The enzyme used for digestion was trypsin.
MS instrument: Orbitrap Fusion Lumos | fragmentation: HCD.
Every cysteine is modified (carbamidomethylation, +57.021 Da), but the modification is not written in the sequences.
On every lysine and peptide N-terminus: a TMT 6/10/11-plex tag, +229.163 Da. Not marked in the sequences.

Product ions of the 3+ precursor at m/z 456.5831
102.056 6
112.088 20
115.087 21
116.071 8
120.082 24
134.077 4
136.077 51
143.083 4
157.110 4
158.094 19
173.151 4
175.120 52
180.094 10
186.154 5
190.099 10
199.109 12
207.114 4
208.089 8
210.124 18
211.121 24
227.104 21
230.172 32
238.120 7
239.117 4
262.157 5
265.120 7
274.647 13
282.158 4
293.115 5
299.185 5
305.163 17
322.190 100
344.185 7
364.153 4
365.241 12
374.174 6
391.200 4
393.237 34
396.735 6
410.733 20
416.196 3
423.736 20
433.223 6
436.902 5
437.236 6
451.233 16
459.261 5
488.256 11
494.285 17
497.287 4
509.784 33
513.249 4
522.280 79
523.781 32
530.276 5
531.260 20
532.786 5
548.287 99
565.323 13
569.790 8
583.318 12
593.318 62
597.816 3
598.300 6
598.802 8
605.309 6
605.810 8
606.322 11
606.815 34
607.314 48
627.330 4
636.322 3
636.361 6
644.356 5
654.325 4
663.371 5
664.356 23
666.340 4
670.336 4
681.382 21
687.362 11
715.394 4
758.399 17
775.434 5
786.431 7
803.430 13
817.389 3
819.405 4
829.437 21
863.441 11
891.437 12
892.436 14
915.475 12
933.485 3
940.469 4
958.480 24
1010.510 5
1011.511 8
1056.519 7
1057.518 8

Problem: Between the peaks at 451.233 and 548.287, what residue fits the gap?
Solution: It works out to 97.054, which fits proline (P) (residue mass 97.053).

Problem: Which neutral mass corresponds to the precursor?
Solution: The calculation (m/z − 1.00728) × 3 returns 1366.727 Da.

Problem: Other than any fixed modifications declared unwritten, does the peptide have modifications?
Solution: No.

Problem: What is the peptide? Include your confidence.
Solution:
1. YEAARPEFR, 99%

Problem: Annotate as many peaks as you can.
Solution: 175.12 -> y(1); 322.19 -> y(2); 451.23 -> y(3); 548.29 -> y(4); 274.65 -> y(4) 2+; 775.43 -> y(6); 423.74 -> y(7) 2+; 488.26 -> y(8) 2+; 393.24 -> b(1); 522.28 -> b(2); 593.32 -> b(3); 664.36 -> b(4); 410.73 -> b(5) 2+; 459.26 -> b(6) 2+; 523.78 -> b(7) 2+; 157.11 -> y(1)-H2O; 158.09 -> y(1)-NH3; 305.16 -> y(2)-NH3; 433.22 -> y(3)-H2O; 530.28 -> y(4)-H2O; 531.26 -> y(4)-NH3; 687.36 -> y(5)-NH3; 344.19 -> y(5)-NH3 2+; 758.40 -> y(6)-NH3; 829.44 -> y(7)-NH3; 958.48 -> y(8)-NH3; 803.43 -> b(5)-NH3; 365.24 -> a(1); 494.29 -> a(2); 565.32 -> a(3); 636.36 -> a(4); 115.09 -> internal AA-CO; 143.08 -> internal AA; 199.11 -> internal PE-CO; 227.10 -> internal PE; 299.19 -> internal AAR; 374.17 -> internal PEF; 102.06 -> imm E; 112.09 -> imm R-NH3; 120.08 -> imm F; 136.08 -> imm Y; 230.17 -> cleaved tag